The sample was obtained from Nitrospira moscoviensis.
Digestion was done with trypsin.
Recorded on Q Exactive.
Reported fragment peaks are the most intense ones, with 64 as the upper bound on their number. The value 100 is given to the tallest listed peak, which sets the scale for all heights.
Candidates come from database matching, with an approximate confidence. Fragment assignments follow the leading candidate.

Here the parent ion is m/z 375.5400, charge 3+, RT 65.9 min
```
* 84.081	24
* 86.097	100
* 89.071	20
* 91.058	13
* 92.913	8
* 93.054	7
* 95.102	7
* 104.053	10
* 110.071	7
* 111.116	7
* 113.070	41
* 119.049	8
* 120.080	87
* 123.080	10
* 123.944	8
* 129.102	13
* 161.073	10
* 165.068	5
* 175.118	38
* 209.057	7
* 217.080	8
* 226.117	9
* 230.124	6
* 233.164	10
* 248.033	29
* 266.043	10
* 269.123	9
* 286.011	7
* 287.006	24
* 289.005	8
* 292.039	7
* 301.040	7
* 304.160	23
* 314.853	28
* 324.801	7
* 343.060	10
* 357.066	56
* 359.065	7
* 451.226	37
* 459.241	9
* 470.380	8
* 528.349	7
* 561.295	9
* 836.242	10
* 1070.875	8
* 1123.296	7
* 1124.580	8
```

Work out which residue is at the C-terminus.
Arginine, written R.

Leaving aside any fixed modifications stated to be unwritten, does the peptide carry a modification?
No, none to report.

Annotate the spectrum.
mz,ion
175.12,y1 +R
304.16,y2 +E
451.23,y3 +F
226.12,y3^2+
561.30,b5
84.08,imm K-NH3
86.10,imm L/I
120.08,imm F

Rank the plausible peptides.
- DKIFGLFER (99%)

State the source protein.
histidine kinase (NITMOv2_1523, A0A0K2GAI2), residues 457 to 465.

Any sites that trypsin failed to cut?
1 missed: after K2.